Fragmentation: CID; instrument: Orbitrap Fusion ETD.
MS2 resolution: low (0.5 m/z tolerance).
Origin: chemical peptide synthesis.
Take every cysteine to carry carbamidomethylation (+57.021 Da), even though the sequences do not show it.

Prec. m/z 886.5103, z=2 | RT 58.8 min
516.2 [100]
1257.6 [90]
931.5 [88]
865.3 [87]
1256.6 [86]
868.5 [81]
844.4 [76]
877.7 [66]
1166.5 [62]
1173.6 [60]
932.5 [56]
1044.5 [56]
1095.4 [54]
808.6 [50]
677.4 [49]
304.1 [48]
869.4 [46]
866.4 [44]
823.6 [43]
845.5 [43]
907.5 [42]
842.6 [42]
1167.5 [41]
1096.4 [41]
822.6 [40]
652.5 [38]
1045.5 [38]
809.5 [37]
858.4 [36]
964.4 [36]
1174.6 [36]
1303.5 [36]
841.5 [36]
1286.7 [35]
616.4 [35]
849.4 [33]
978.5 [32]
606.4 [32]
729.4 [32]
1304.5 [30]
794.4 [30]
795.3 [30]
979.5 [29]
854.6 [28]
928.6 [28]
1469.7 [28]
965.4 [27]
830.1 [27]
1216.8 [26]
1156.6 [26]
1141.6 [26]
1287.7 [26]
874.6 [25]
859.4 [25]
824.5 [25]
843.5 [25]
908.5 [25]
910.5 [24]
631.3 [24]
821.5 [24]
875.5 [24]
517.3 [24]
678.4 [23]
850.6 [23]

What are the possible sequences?
1. ASLTLLEISDLNELLK 99%

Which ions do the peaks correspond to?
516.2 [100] [none]
1257.6 [90] [none]
931.5 [88] [y8]
865.3 [87] [none]
1256.6 [86] [none]
868.5 [81] [none]
844.4 [76] [y7]
877.7 [66] [parent-H2O++]
1166.5 [62] [none]
1173.6 [60] [y10]
932.5 [56] [y8 isotope]
1044.5 [56] [y9]
1095.4 [54] [none]
808.6 [50] [none]
677.4 [49] [none]
304.1 [48] [none]
869.4 [46] [none]
866.4 [44] [none]
823.6 [43] [none]
845.5 [43] [y7 isotope]
907.5 [42] [none]
842.6 [42] [none]
1167.5 [41] [none]
1096.4 [41] [none]
822.6 [40] [none]
652.5 [38] [none]
1045.5 [38] [y9 isotope]
809.5 [37] [none]
858.4 [36] [none]
964.4 [36] [none]
1174.6 [36] [y10 isotope]
1303.5 [36] [none]
841.5 [36] [b8]
1286.7 [35] [y11]
616.4 [35] [y5]
849.4 [33] [none]
978.5 [32] [none]
606.4 [32] [none]
729.4 [32] [y6]
1304.5 [30] [none]
794.4 [30] [none]
795.3 [30] [none]
979.5 [29] [none]
854.6 [28] [none]
928.6 [28] [b9]
1469.7 [28] [none]
965.4 [27] [none]
830.1 [27] [none]
1216.8 [26] [none]
1156.6 [26] [b11]
1141.6 [26] [none]
1287.7 [26] [y11 isotope]
874.6 [25] [none]
859.4 [25] [none]
824.5 [25] [none]
843.5 [25] [none]
908.5 [25] [none]
910.5 [24] [b9-H2O]
631.3 [24] [none]
821.5 [24] [none]
875.5 [24] [none]
517.3 [24] [none]
678.4 [23] [none]
850.6 [23] [none]

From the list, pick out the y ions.
y5, y6, y7, y8, y9, y10 and y11.

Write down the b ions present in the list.
b8, b9 and b11.